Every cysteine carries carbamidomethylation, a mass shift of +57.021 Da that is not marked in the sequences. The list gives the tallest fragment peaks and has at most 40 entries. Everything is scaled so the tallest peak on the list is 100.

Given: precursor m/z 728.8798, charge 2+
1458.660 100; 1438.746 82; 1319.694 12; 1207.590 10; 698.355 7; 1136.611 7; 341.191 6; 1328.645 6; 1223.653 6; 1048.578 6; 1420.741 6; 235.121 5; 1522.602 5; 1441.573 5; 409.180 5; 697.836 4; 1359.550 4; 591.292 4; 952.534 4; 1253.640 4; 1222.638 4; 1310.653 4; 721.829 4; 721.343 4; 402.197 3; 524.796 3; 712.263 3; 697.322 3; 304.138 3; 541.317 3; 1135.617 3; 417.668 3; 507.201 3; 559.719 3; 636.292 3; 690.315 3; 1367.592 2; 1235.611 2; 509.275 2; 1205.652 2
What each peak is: 341.191 = y3 +HGK, 541.317 = y5 +TV, 1048.578 = y10, 524.796 = y10++, 1135.617 = y11 +S, 1222.638 = y12 +S, 1319.694 = y13 +P, 235.121 = b2 +HP, 409.180 = b4 +SS, 1253.640 = b12, 1310.653 = b13 +G, 304.138 = b3-H2O, 1235.611 = b12-H2O
Top candidate: HPSSPPVVDTVHGK (confidence 99%)
Mods: none | Calculated monoisotopic mass: 1455.7470 Da | Error: -1.4 ppm | Share of listed intensity explained: 17% | From protein: Liver carboxylesterase 1 (CES1, P23141) | Observed mass: 1455.745 Da | Termini: one end was not made by the enzyme | Residues the ladder does not order: P5-D9, T10-V11

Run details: Derived from Homo sapiens. The peptides come from proteins digested with trypsin. The peptides were measured on timsTOF Pro. These are deconvoluted peaks, so an ion of higher charge, the precursor included, can appear at its 1+ m/z.